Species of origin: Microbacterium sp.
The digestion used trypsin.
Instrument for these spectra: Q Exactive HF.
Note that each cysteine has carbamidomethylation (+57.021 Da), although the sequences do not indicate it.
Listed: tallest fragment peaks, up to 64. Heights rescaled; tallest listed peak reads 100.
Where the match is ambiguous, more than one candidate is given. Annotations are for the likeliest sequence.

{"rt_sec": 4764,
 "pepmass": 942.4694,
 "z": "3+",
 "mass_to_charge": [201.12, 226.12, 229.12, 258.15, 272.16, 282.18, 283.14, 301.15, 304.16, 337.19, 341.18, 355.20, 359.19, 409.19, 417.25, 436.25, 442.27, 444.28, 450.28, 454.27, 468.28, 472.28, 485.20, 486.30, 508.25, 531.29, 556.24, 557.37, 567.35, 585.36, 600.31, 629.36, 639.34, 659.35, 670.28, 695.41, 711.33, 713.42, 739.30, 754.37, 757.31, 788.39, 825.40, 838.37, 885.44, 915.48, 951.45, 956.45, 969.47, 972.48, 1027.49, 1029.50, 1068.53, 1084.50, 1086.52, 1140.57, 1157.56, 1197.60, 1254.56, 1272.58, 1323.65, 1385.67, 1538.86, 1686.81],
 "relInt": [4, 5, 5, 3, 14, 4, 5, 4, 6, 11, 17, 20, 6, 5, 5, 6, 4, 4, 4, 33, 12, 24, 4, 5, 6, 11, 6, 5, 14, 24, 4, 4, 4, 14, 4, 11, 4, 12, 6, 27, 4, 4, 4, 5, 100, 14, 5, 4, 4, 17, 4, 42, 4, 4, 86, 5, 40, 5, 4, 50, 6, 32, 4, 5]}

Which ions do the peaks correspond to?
{"y2 +ER": 304.16, "y3 +L": 417.25, "y4 +N": 531.29, "y5 +Q": 659.35, "y6 +E": 788.39, "y7 +P": 885.44, "y8 +S": 972.48, "y9 +G": 1029.50, "y10 +G": 1086.52, "y11 +A": 1157.56, "y12 +D": 1272.58, "y13 +L": 1385.67, "b3 +TAV": 272.16, "b4 +S": 359.19, "b5 +L": 472.28, "b6 +I": 585.36, "b8 +GA": 713.42, "b10 +SD": 915.48, "b4-18": 341.18, "b5-18": 454.27, "b6-18": 567.35, "b8-18": 695.41, "b16-18": 1323.65, "a5": 444.28, "a6": 557.37, "int. SL": 201.12, "int. PGA": 226.12, "int. LD": 229.12, "int. AVS": 258.15, "int. PGAG": 283.14, "int. GGSV": 301.15, "int. PEQNLE": 711.33}

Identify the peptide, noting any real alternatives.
{"TAVSLIGASDPGAGGSVLDAGGSPEQNLER": "99%"}

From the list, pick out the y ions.
y2, y3, y4, y5, y6, y7, y8, y9, y10, y11, y12 and y13.

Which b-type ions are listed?
b3, b4, b5, b6, b8 and b10.

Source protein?
Citrate synthase (F6W70_01640, A0AAD3ZYN8, Microbacterium maritypicum), residues 100 to 129 (other genes whose proteins hold it: 2).